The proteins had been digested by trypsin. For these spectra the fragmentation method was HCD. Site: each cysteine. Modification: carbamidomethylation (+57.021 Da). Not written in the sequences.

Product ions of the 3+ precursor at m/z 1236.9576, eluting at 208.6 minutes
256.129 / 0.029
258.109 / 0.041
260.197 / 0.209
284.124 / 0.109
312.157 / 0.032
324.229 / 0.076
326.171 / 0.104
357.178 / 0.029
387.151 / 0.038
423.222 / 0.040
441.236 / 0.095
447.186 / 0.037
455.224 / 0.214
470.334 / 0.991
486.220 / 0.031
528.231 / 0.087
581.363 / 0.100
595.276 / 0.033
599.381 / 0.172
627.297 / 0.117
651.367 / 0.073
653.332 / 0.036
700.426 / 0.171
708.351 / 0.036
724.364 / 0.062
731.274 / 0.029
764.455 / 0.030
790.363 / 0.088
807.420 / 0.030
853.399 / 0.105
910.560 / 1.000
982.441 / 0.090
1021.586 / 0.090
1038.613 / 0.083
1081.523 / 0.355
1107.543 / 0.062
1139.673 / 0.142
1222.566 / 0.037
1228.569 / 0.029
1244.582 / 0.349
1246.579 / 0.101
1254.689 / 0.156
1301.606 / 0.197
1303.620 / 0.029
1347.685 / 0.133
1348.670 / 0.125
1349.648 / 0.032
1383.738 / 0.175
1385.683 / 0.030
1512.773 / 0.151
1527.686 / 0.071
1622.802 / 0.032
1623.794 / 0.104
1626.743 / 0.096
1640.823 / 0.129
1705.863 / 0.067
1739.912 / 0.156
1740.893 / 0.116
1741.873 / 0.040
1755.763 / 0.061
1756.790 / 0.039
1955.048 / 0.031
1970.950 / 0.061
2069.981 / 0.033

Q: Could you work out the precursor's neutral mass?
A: The neutral mass is 3707.851 Da, from (m/z − 1.00728) × 3.

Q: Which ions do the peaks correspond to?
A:
258.109: internal-QE
260.197: y2
284.124: internal-GPE
324.229: internal-PII
326.171: internal-PEV
357.178: internal-VQE
387.151: internal-QEE
441.236: internal-PLTE
447.186: internal-YGPE
455.224: b3
470.334: y4
486.220: internal-VQEE
528.231: internal-PTAEE
581.363: y5-H2O
599.381: y5
627.297: internal-PTAEEV
651.367: internal-PLTEPI
653.332: b5
700.426: y6
724.364: b6
853.399: b7
910.560: y8
982.441: b8
1021.586: y9-NH3
1038.613: y9
1081.523: b9
1139.673: y10
1244.582: b10
1254.689: y11
1301.606: b11
1383.738: y12
1512.773: y13
1527.686: b13
1622.802: y14-H2O
1623.794: y14-NH3
1626.743: b14
1640.823: y14
1739.912: y15

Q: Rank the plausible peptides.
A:
* KYYPTAEEVYGPEVETIVQEEDTQPLTEPIIK 99%

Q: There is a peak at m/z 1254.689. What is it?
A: You are looking at y11 at m/z 1254.689, which corresponds to the last 11 residues (DTQPLTEPIIK), charge 1+.